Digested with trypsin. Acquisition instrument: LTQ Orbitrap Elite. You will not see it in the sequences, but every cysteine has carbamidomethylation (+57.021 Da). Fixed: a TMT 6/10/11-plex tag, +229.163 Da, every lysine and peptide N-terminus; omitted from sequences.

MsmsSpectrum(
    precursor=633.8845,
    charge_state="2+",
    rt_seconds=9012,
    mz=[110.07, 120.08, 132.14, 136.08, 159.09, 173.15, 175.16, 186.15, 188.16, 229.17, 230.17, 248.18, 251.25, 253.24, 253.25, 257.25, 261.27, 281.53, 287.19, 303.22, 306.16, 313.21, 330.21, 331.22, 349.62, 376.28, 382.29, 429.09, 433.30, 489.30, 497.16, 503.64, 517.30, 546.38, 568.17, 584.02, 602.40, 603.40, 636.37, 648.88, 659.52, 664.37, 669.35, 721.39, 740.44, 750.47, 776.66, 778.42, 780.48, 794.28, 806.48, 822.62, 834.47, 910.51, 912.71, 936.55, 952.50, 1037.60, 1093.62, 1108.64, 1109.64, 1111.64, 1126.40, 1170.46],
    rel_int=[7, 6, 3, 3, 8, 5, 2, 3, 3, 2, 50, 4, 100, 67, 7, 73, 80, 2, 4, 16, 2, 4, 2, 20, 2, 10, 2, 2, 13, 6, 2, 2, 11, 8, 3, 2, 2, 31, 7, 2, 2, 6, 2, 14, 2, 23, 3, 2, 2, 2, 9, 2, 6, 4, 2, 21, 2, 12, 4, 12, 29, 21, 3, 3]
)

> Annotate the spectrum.
  120.08 immonium F
  159.09 immonium W
  230.17 cleaved tag
  303.22 a1+
  331.22 b1+
  376.28 y1+
  433.30 y2+
  489.30 a2+
  517.30 b2+
  546.38 y3+
  603.40 y4+
  636.37 a3+
  664.37 b3+
  721.39 b4+
  750.47 y5+
  806.48 a5+
  834.47 b5+
  936.55 y6+

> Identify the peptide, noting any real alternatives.
TWFGLGK
Assignment confidence: very high, 99%